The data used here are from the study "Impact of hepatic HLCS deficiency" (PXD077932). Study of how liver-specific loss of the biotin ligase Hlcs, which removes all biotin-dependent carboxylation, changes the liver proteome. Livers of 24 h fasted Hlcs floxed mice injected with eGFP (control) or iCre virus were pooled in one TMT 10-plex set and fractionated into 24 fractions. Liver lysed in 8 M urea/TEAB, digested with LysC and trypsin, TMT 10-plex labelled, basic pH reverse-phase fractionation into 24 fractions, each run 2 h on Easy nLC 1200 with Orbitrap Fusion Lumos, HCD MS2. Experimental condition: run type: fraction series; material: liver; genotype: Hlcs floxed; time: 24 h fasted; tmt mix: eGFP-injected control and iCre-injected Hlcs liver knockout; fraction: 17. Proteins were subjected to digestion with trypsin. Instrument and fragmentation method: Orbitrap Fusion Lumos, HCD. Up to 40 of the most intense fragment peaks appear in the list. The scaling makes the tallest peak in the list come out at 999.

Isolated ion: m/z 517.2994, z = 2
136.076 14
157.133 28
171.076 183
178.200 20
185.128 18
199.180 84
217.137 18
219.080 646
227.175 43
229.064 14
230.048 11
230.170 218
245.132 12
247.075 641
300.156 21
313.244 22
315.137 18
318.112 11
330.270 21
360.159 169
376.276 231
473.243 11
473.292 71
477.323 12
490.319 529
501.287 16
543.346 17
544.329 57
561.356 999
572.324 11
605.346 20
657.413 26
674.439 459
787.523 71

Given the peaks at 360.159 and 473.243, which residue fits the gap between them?
The match is leucine or isoleucine (L/I): gap 113.084, residue mass 113.084.

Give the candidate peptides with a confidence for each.
1. [Acetyl]-MSVLQGK[TMT6plex] | highly likely, 85%

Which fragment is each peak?
230.170 = tag ion; 360.159 = b3; 376.276 = y1; 473.243 = b4; 543.346 = y3-H2O; 544.329 = y3-NH3; 561.356 = y3; 657.413 = y4-NH3; 674.439 = y4

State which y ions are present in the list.
y1, y3 and y4.

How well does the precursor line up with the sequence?
Theoretical m/z = 517.2993, thus error = +0.2 ppm.

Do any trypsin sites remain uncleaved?
No.

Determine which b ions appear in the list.
b3 and b4.